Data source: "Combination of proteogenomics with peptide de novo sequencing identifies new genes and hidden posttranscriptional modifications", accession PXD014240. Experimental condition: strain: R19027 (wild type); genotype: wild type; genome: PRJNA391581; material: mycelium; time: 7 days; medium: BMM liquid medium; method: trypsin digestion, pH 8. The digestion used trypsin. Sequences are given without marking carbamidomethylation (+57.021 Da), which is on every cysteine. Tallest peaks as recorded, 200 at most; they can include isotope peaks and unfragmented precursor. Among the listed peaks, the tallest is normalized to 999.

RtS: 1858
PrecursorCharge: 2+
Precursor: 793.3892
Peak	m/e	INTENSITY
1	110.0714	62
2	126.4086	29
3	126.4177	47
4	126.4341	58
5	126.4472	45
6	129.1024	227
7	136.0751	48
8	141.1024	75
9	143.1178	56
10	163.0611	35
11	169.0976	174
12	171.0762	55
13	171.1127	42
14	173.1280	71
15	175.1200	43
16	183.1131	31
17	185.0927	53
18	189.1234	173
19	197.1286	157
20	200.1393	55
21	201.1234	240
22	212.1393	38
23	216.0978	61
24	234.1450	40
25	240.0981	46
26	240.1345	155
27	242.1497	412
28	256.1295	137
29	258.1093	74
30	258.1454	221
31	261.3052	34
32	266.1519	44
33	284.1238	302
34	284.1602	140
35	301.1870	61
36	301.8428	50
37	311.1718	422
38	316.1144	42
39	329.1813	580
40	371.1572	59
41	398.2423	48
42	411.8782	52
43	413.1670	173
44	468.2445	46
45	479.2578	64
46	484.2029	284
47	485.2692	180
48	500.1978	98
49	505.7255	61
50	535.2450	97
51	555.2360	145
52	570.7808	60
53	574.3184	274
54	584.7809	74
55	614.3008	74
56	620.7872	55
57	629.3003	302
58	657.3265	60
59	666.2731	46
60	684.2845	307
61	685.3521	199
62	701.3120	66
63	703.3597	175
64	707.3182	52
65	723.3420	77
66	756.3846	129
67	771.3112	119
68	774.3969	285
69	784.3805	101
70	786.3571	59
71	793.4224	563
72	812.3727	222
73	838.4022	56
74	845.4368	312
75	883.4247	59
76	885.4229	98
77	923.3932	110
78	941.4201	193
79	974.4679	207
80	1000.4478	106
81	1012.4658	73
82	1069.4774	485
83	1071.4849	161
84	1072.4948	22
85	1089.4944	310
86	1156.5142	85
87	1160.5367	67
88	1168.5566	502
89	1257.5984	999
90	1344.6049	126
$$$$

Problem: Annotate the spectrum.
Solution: 189.1234 y2, 574.3184 y5, 703.3597 y6, 774.3969 y7, 845.4368 y8, 974.4679 y9, 1089.4944 y10, 1160.5367 y11, 1257.5984 y12, 629.3003 y12++, 1344.6049 y13, 242.1497 b3, 329.1813 b4, 812.3727 b9, 883.4247 b10, 1012.4658 b11, 570.7808 b12++, 171.1127 y2-H2O, 685.3521 y6-H2O, 756.3846 y7-H2O, 1071.4849 y10-H2O, 620.7872 y12-NH3++, 311.1718 b4-H2O, 479.2578 b6-H2O, 723.3420 b8-H2O, 301.1870 a4, 784.3805 precursor-H2O++, 141.1024 internal-PA-CO, 169.0976 internal-PA, 173.1280 internal-LS-CO, 183.1131 internal-LS-H2O, 185.0927 internal-SP, 201.1234 internal-LS, 240.0981 internal-EQ-H2O, 240.1345 internal-EK-H2O, 256.1295 internal-SPA, 258.1093 internal-EQ, 258.1454 internal-EK, 284.1238 internal-PAD, 316.1144 internal-ADE, 371.1572 internal-SPAD, 413.1670 internal-PADE, 484.2029 internal-PADEA, 485.2692 internal-KEQV, 555.2360 internal-PADEAA, 1072.4948 y10-H2O M+1

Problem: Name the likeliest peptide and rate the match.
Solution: AGLSPADEAAEKEQVA - 99%